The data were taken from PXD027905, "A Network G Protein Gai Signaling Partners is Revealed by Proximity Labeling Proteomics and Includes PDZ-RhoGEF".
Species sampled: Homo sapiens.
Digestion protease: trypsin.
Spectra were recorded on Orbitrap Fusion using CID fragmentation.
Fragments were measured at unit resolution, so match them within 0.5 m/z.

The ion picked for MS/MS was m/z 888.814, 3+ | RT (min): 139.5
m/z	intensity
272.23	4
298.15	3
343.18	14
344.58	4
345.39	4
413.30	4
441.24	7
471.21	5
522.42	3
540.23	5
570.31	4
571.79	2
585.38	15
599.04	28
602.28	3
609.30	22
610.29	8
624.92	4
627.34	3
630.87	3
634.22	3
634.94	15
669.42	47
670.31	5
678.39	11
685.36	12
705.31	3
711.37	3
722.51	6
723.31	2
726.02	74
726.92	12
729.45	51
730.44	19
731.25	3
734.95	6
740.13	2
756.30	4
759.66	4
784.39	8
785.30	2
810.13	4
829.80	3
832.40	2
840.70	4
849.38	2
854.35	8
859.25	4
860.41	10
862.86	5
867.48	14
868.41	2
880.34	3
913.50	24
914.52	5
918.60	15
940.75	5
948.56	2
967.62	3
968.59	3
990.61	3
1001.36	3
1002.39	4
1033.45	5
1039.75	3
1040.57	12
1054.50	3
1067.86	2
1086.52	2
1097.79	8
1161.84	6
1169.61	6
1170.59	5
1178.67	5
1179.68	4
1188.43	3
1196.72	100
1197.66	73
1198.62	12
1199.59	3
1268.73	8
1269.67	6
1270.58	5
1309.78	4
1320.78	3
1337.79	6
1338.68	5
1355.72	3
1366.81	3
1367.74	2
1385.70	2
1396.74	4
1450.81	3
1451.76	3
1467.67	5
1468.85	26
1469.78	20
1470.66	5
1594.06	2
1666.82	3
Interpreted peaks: 1196.72 is y11, 726.02 is b12-H2O²⁺, 1197.66 is y11 iso1, 729.45 is b5, 669.42 is b11-H2O²⁺, 599.04 is y11²⁺, 1468.85 is b12, 913.50 is y8, 1469.78 is b12 iso1, 730.44 is b5 iso1, 585.38 is b9²⁺, 634.94 is b10²⁺, 343.18 is y3, 867.48 is b15-H2O²⁺, 1040.57 is b8, 685.36 is y6, 678.39 is b11²⁺, 1097.79 is b19²⁺, 784.39 is y7, 1268.73 is b10, 1269.67 is b10 iso1, 734.95 is b12²⁺, 1169.61 is b9, 471.21 is y4, 1178.67 is y11-H2O, 1170.59 is b9 iso1, 914.52 is y8 iso1, 1179.68 is y11-H2O iso1, 272.23 is y2, 570.31 is y5, 1309.78 is y12, 1396.74 is y13, 1450.81 is b12-H2O, 1355.72 is b11, 990.61 is b17²⁺, 1451.76 is b12-H2O iso1, 785.30 is y7 iso1
Leading candidate: [TMT6plex]-AEVTVPDVEVSLPSVEVDVQAPR (0.99)
Modifications: a TMT 6/10/11-plex tag on the N-terminus
Calculated monoisotopic mass: 2663.4221 Da
Backbone bonds with an ion: 13 of 22
Protein match: Protein AHNAK2 (AHNAK2, Q8IVF2)
Protein positions: 3425-3447
Organism: Homo sapiens
Residues the ladder does not order: A1-V5, P6-V8, P13-V15, P22-R23